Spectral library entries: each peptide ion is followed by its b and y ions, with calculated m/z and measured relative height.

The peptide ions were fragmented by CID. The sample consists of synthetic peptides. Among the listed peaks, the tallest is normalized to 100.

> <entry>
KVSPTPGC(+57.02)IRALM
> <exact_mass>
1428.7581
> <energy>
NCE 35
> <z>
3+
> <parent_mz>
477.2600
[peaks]
150.058|10.4 (y1)
228.171|1.2 (b2)
257.155|1.9 (b5++)
263.142|2.0 (y2)
302.186|2.1 (y5++)
305.682|1.0 (b6++)
315.203|4.7 (b3)
334.180|7.3 (y3)
334.192|7.3 (b7++)
382.201|7.4 (y6++)
410.712|0.3 (y7++)
412.255|3.0 (b4)
414.208|14.5 (b8++)
459.238|53.3 (y8++)
470.750|3.7 (b9++)
490.281|12.3 (y4)
509.762|0.5 (y9++)
513.303|29.2 (b5)
548.800|4.2 (b10++)
558.289|5.7 (y10++)
584.319|16.1 (b11++)
601.805|4.4 (y11++)
603.365|16.1 (y5)
610.356|0.6 (b6)
640.861|100.0 (b12++)
651.339|1.3 (y12++)
667.377|3.0 (b7)
763.395|4.3 (y6)
820.417|2.7 (y7)
827.408|1.5 (b8)
917.470|2.8 (y8)
940.492|0.1 (b9)
1018.517|0.1 (y9)
1115.570|0.1 (y10)

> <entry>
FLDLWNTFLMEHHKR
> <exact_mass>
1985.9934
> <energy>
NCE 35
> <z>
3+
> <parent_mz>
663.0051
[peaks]
261.160|5.0 (b2)
289.169|0.2 (y4++)
303.214|0.7 (y2)
376.187|6.7 (b3)
419.211|1.2 (y6++)
440.273|0.2 (y3)
489.271|2.7 (b4)
549.287|1.5 (y8++)
577.332|1.5 (y4)
599.811|3.7 (y9++)
656.833|5.1 (y10++)
675.350|1.7 (b5)
706.374|0.7 (y5)
749.872|29.7 (y11++)
774.371|0.6 (b12++)
789.393|0.7 (b6)
806.414|11.8 (y12++)
837.415|0.7 (y6)
863.928|100.0 (y13++)
890.441|0.6 (b7)
906.948|1.5 (b14++)
920.470|6.0 (y14++)
950.499|0.7 (y7)
1037.509|0.1 (b8)
1097.567|0.3 (y8)
1150.593|0.7 (b9)
1198.615|0.7 (y9)
1410.676|0.1 (b11)

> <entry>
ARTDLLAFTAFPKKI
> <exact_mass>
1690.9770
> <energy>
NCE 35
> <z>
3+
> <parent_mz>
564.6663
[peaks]
194.650|0.1 (y3++)
222.614|0.4 (b4++)
228.146|2.1 (b2)
243.176|3.6 (y4++)
260.197|14.6 (y2)
279.156|0.6 (b5++)
316.710|6.9 (y5++)
329.193|1.4 (b3)
335.698|0.2 (b6++)
352.229|7.3 (y6++)
371.216|12.0 (b7++)
388.292|8.0 (y3)
402.753|24.7 (y7++)
444.220|20.8 (b4)
444.751|20.8 (b8++)
485.345|59.7 (y4)
495.274|27.5 (b9++)
530.793|4.3 (b10++)
557.304|7.6 (b5)
568.347|1.0 (y10++)
604.327|2.4 (b11++)
624.889|3.7 (y11++)
632.413|52.4 (y5)
652.854|1.7 (b12++)
670.388|49.2 (b6)
682.403|2.7 (y12++)
703.450|50.5 (y6)
716.901|2.1 (b13++)
732.927|5.3 (y13++)
741.425|100.0 (b7)
780.948|62.3 (b14++)
804.498|46.5 (y7)
888.494|32.8 (b8)
951.566|16.9 (y8)
989.541|5.4 (b9)
1022.603|6.1 (y9)
1060.579|13.5 (b10)
1135.687|0.3 (y10)
1207.647|14.1 (b11)
1304.700|0.1 (b12)
1432.795|0.8 (b13)
1464.846|0.1 (y13)

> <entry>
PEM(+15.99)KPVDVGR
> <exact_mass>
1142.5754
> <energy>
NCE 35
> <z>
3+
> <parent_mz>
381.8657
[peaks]
166.108|0.9 (y3++)
175.119|3.6 (y1)
223.622|0.5 (y4++)
227.103|26.3 (b2)
232.140|16.1 (y2)
251.620|2.9 (b4++)
273.156|5.5 (y5++)
300.147|14.2 (b5++)
321.682|62.7 (y6++)
331.209|70.4 (y3)
349.681|41.3 (b6++)
374.138|12.2 (b3)
407.194|36.5 (b7++)
446.236|100.0 (y4)
456.728|8.8 (b8++)
459.247|69.9 (y8++)
485.239|2.4 (b9++)
502.233|18.4 (b4)
523.769|52.1 (y9++)
545.304|34.9 (y5)
599.286|1.0 (b5)
642.357|46.1 (y6)
698.354|5.2 (b6)
770.452|1.6 (y7)
813.381|0.4 (b7)
969.471|0.2 (b9)

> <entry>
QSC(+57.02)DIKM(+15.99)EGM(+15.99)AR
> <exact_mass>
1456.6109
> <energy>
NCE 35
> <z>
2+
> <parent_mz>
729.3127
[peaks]
246.156|2.2 (y2)
363.649|11.1 (y6++)
393.191|5.7 (y3)
450.213|81.5 (y4)
484.239|90.2 (y8++)
491.155|45.2 (b4)
541.752|2.5 (y9++)
579.255|59.6 (y5)
604.240|45.3 (b5)
606.738|8.1 (b10++)
621.767|51.8 (y10++)
665.283|87.3 (y11++)
854.386|100.0 (y7)
879.370|2.5 (b7)
967.470|83.0 (y8)
1008.412|18.7 (b8)
1082.497|16.1 (y9)
1242.528|4.4 (y10)
1283.506|10.2 (b11)

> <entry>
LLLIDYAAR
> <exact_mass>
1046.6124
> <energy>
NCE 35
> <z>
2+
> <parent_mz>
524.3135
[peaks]
175.119|1.0 (y1)
227.175|38.6 (b2)
246.156|3.4 (y2)
298.145|0.1 (y5++)
317.193|3.9 (y3)
340.259|26.0 (b3)
354.687|0.2 (y6++)
411.229|15.0 (y7++)
453.344|15.0 (b4)
467.771|2.4 (y8++)
480.257|11.2 (y4)
568.370|6.0 (b5)
595.283|48.7 (y5)
708.367|54.5 (y6)
731.434|2.3 (b6)
802.471|3.8 (b7)
821.452|100.0 (y7)
873.508|1.7 (b8)
934.536|2.5 (y8)

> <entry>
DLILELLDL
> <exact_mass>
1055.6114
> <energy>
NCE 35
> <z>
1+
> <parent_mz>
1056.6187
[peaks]
342.202|1.6 (b3)
360.213|0.5 (y3)
455.286|3.9 (b4)
473.297|2.2 (y4)
584.329|8.8 (b5)
602.340|3.6 (y5)
697.413|34.2 (b6)
715.424|5.1 (y6)
810.497|51.7 (b7)
828.508|1.8 (y7)
925.524|100.0 (b8)

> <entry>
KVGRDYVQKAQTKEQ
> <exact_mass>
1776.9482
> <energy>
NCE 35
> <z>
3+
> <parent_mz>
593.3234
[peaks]
228.171|1.5 (b2)
276.119|4.2 (y2)
278.664|0.8 (b5++)
285.192|0.1 (b3)
317.164|0.1 (y5++)
352.682|0.7 (y6++)
360.195|1.7 (b6++)
404.214|9.7 (y3)
409.730|11.5 (b7++)
416.730|18.4 (y7++)
441.293|3.4 (b4)
473.759|23.3 (b8++)
480.759|4.0 (y8++)
505.262|23.2 (y4)
530.293|13.6 (y9++)
537.806|83.8 (b9++)
556.320|37.3 (b5)
573.325|38.0 (b10++)
611.825|19.5 (y10++)
633.320|26.4 (y5)
637.354|14.6 (b11++)
669.338|8.4 (y11++)
687.878|18.2 (b12++)
704.357|79.9 (y6)
719.383|9.5 (b6)
747.389|0.5 (y12++)
751.926|75.7 (b13++)
775.900|38.9 (y13++)
816.447|100.0 (b14++)
818.452|28.5 (b7)
825.434|40.1 (y14++)
832.452|28.4 (y7)
946.510|31.5 (b8)
960.511|3.5 (y8)
1059.579|1.3 (y9)
1074.605|3.8 (b9)
1145.643|2.4 (b10)
1222.643|0.7 (y10)
1273.701|0.7 (b11)
1374.749|0.2 (b12)

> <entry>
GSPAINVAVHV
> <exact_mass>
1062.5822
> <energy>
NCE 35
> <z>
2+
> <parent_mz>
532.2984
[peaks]
242.114|0.4 (b3)
255.145|5.7 (y2)
313.151|3.1 (b4)
354.214|3.2 (y3)
376.227|0.2 (y7++)
425.251|9.3 (y4)
426.235|11.7 (b5)
460.272|100.0 (y9++)
473.759|25.6 (b10++)
503.788|16.7 (y10++)
524.319|3.5 (y5)
540.278|0.3 (b6)
638.362|12.4 (y6)
639.346|8.4 (b7)
710.383|2.7 (b8)
751.446|5.6 (y7)
809.452|4.9 (b9)
822.483|2.3 (y8)
919.536|2.2 (y9)
946.510|1.8 (b10)

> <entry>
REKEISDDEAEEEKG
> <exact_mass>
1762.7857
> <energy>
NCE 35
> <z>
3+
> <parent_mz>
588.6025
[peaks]
167.092|0.1 (y3++)
204.134|11.0 (y2)
207.627|0.2 (b3++)
272.148|2.5 (b4++)
286.151|7.9 (b2)
296.135|0.6 (y5++)
328.690|14.0 (b5++)
333.177|22.9 (y3)
372.206|9.1 (b6++)
396.175|1.4 (y7++)
414.246|12.8 (b3)
429.719|64.4 (b7++)
453.688|0.6 (y8++)
462.219|15.2 (y4)
487.233|36.4 (b8++)
511.201|1.0 (y9++)
543.289|35.0 (b4)
551.754|13.6 (b9++)
587.273|0.3 (b10++)
591.262|0.9 (y5)
611.260|2.0 (y11++)
651.794|26.3 (b11++)
656.373|20.8 (b5)
662.299|51.8 (y6)
675.781|1.0 (y12++)
716.315|100.0 (b12++)
739.828|1.7 (y13++)
743.405|6.0 (b6)
780.837|67.4 (b13++)
791.342|31.5 (y7)
804.350|0.8 (y14++)
844.884|1.9 (b14++)
858.432|10.9 (b7)
906.369|38.1 (y8)
973.458|10.3 (b8)
1021.396|16.3 (y9)
1102.501|5.4 (b9)
1108.428|16.5 (y10)
1173.538|3.9 (b10)
1221.512|1.5 (y11)
1302.581|1.6 (b11)
1350.554|0.2 (y12)
1431.623|0.2 (b12)
1560.666|0.1 (b13)

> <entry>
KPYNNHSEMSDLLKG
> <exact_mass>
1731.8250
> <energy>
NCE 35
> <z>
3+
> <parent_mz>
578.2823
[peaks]
195.113|0.2 (b3++)
204.134|9.7 (y2)
226.155|3.8 (b2)
252.134|0.5 (b4++)
273.168|0.2 (y5++)
309.156|0.4 (b5++)
317.218|3.2 (y3)
377.685|11.1 (b6++)
382.205|1.0 (y7++)
389.218|1.3 (b3)
421.201|17.1 (b7++)
430.302|18.0 (y4)
485.723|21.7 (b8++)
490.242|3.8 (y9++)
503.261|13.7 (b4)
545.329|7.6 (y5)
551.243|11.2 (b9++)
594.759|1.8 (b10++)
615.793|1.2 (y11++)
617.304|4.2 (b5)
632.361|9.7 (y6)
652.272|55.4 (b11++)
672.814|4.3 (y12++)
708.814|36.3 (b12++)
754.346|19.7 (y13++)
754.363|19.7 (b6)
763.402|16.4 (y7)
765.356|95.4 (b13++)
802.872|100.0 (y14++)
829.404|0.9 (b14++)
841.395|1.1 (b7)
892.444|13.5 (y8)
970.438|2.4 (b8)
979.477|12.4 (y9)
1101.478|0.3 (b9)
1116.535|0.7 (y10)
1188.510|0.2 (b10)
1230.578|0.1 (y11)
1303.537|0.2 (b11)
1344.621|0.2 (y12)
1416.621|0.3 (b12)

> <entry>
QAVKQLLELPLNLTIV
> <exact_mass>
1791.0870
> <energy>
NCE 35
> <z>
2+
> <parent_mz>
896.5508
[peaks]
299.171|1.7 (b3)
332.218|1.0 (y3)
427.266|1.2 (b4)
445.302|1.4 (y4)
512.313|0.7 (b9++)
555.325|2.1 (b5)
559.345|1.9 (y5)
617.382|4.7 (b11++)
668.409|11.2 (b6)
672.429|1.5 (y6)
674.403|7.4 (b12++)
730.945|16.3 (b13++)
747.469|9.0 (y13++)
769.482|78.4 (y7)
781.493|71.3 (b7)
832.521|6.4 (y15++)
838.011|18.8 (b15++)
882.566|31.4 (y8)
910.536|33.7 (b8)
1011.608|9.1 (y9)
1023.620|100.0 (b9)
1120.672|2.7 (b10)
1124.693|8.0 (y10)
1233.757|9.6 (b11)
1237.777|4.4 (y11)
1347.799|5.0 (b12)
1365.835|2.1 (y12)
1460.884|4.5 (b13)
1493.930|2.1 (y13)
1561.931|1.3 (b14)
1592.999|0.8 (y14)
1664.036|0.1 (y15)
1675.015|0.1 (b15)

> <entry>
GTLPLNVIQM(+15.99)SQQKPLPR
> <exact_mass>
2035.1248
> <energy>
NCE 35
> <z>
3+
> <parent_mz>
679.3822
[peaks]
272.160|9.1 (b3)
272.172|9.1 (y2)
305.705|2.7 (y5++)
369.735|6.1 (y6++)
385.256|1.7 (y3)
433.764|3.1 (y7++)
477.280|9.2 (y8++)
482.297|15.6 (b5)
482.309|15.6 (y4)
550.798|16.1 (y9++)
596.340|5.4 (b6)
610.404|0.7 (y5)
614.827|37.5 (y10++)
671.369|100.0 (y11++)
695.409|9.4 (b7)
720.903|35.9 (y12++)
777.919|79.5 (b14++)
777.925|79.5 (y13++)
808.493|6.6 (b8)
826.445|4.7 (b15++)
834.467|25.7 (y14++)
866.521|0.7 (y7)
931.514|0.6 (b17++)
936.551|6.1 (b9)
953.553|2.4 (y8)
1083.587|3.1 (b10)
1170.619|1.9 (b11)
1298.677|0.9 (b12)

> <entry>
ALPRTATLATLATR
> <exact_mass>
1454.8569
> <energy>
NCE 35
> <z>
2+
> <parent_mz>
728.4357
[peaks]
276.167|3.6 (y2)
282.181|0.5 (b3)
347.204|6.7 (y3)
356.211|1.9 (b7++)
373.232|0.2 (y7++)
438.282|11.4 (b4)
448.272|3.2 (b9++)
459.274|0.6 (y9++)
460.288|9.4 (y4)
498.795|10.1 (b10++)
539.330|6.1 (b5)
555.338|1.8 (b11++)
561.336|17.4 (y5)
590.856|2.8 (b12++)
610.367|10.9 (b6)
632.373|34.4 (y6)
636.375|100.0 (y12++)
641.380|6.5 (b13++)
711.415|25.6 (b7)
745.457|24.7 (y7)
824.499|15.6 (b8)
846.504|30.9 (y8)
895.536|22.5 (b9)
917.541|42.3 (y9)
996.584|31.1 (b10)
1018.589|87.0 (y10)
1109.668|26.9 (b11)
1174.690|1.5 (y11)
1180.705|28.9 (b12)
1271.743|0.6 (y12)
1281.753|24.4 (b13)